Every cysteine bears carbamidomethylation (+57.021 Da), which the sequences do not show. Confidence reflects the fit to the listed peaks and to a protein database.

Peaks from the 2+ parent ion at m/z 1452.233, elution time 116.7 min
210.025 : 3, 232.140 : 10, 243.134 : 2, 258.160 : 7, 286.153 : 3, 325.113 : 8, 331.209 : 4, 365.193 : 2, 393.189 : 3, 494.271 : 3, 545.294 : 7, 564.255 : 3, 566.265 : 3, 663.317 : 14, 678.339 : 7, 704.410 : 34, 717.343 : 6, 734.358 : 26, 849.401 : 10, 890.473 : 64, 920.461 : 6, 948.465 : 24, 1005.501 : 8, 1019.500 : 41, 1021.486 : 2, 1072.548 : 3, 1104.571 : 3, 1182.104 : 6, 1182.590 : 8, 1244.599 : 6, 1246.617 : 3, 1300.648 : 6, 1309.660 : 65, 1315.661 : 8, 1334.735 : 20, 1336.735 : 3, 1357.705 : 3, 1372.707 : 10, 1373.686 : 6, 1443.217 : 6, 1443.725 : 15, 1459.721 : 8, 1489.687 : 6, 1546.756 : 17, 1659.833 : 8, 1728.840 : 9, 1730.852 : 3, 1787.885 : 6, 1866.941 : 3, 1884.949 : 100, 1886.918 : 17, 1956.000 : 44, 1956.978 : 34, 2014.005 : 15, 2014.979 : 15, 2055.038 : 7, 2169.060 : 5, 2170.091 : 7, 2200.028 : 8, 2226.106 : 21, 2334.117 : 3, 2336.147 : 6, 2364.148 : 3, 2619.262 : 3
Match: WVPASHGNVAPGALSSGPNVDGEPLYVGR
Assignment confidence: high
Modifications: none
Theoretical neutral mass: 2902.4362 Da
Protein match: LP03183p (CG32633-RA, D9PTS0)
Location: 223-251
Species: Drosophila melanogaster
Precursor neutral mass: 2902.451 Da
Order not fixed by the main ion series: W1-V2, P3-S5, P18-N19, G22-E23, P24-L25, G28-R29
Annotated peaks: y2 232.140 | y3 331.209 | y4 494.271 | y6 704.410 | y8 890.473 | y9 1005.501 | y10 1104.571 | y12 1315.661 | y13 1372.707 | y14 1459.721 | y15 1546.756 | y16 1659.833 | y17 1730.852 | y18 1787.885 | y19 1884.949 | y20 1956.000 | y21 2055.038 | y22 2169.060 | y23 2226.106 | y24^2+ 1182.104 | y27^2+ 1309.660 | b2 286.153 | b6 678.339 | b8 849.401 | b9 948.465 | b10 1019.500 | b13 1244.599 | b14 1357.705 | b21 2014.005 | b23 2200.028 | y19-H2O 1866.941 | y27-H2O^2+ 1300.648 | b3-H2O 365.193 | b7-H2O 717.343 | a2 258.160 | prec-H2O^2+ 1443.217 | prec-NH3^2+ 1443.725 | internal-PASH 393.189 | internal-PASHGN 564.255

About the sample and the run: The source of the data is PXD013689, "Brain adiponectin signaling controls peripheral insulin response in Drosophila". Organism of origin: Drosophila melanogaster. Sample details: material: whole larvae lysate; extract: anti-Myc immunoprecipitation. Enzyme: trypsin. Instrument of acquisition: Q Exactive.